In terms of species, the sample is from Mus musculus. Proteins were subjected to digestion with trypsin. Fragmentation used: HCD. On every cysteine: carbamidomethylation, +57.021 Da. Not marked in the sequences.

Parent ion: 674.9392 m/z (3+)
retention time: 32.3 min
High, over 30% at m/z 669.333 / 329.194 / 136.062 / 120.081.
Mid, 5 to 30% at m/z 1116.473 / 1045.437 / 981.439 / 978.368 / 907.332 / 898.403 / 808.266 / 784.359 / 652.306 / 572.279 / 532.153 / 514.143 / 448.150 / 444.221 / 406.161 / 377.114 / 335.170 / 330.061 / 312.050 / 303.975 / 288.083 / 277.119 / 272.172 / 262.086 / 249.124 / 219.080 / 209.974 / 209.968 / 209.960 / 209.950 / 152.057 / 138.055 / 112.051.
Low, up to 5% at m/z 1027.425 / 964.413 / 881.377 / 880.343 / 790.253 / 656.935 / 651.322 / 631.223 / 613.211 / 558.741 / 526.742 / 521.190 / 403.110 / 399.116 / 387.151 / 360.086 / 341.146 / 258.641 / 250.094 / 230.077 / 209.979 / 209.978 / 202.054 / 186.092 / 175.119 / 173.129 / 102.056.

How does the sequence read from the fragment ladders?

The precursor at m/z 674.9392 with charge 3+ has a neutral mass of 2021.796 Da.

y ions, from the C-terminus, starting at water plus a proton (19.018):
y1 175.119: +156.101 = R
y2 272.172: +97.053 = P
y3 329.194: +57.022 = G
y4 444.221: +115.027 = D
y5 572.279: +128.058 = Q
y6 669.333: +97.054 = P
y7 784.359: +115.026 = D
y8 898.403: +114.044 = N
y9 1045.437: +147.034 = M(+15.99)
y10 1116.473: +71.036 = A
Difference between MH+ and the last y ion: 906.33 = a gap that this step does not resolve

b ladder, read from the N-terminal end, beginning with a proton (1.007):
b2 277.119: +276.112 = a gap that fits E + F (order open)
b3 406.161: +129.042 = E
b4 521.190: +115.029 = D
b 808.266: +287.076 = a gap that this step does not resolve
b 907.332: +99.066 = V
b 978.368: +71.036 = A

So far the sequence reads <276.112>ED<287.076>VAM(+15.99)NDPQDGPR, with masses in place of the unread parts.

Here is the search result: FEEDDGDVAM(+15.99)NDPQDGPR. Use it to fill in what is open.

FE weighs 276.111, for the gap of 276.112.
DGD weighs 287.075, for the gap of 287.076.
Calculated mass 2021.791 Da; observed 2021.796 Da.

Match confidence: 99%
Assigned peaks: 102.056 = imm. E, 120.081 = imm. F, 175.119 = y1, 219.080 = int AM(+15.99), 230.077 = int ND, 249.124 = a2, 262.086 = int M(+15.99)N, 272.172 = y2, 277.119 = b2, 288.083 = int DDG, 329.194 = y3, 335.170 = y6²⁺, 341.146 = int DPQ, 377.114 = int M(+15.99)ND, 387.151 = int DGDV, 403.110 = int DDGD, 406.161 = b3, 444.221 = y4, 448.150 = int AM(+15.99)ND, 521.190 = b4, 526.742 = y10-CH4SO²⁺, 558.741 = y10²⁺, 572.279 = y5, 651.322 = y6-H2O, 652.306 = y6-NH3, 669.333 = y6, 784.359 = y7, 790.253 = b7-H2O, 808.266 = b7, 881.377 = y8-NH3, 898.403 = y8, 907.332 = b8, 978.368 = b9, 981.439 = y9-CH4SO, 1027.425 = y9-H2O, 1045.437 = y9, 1116.473 = y10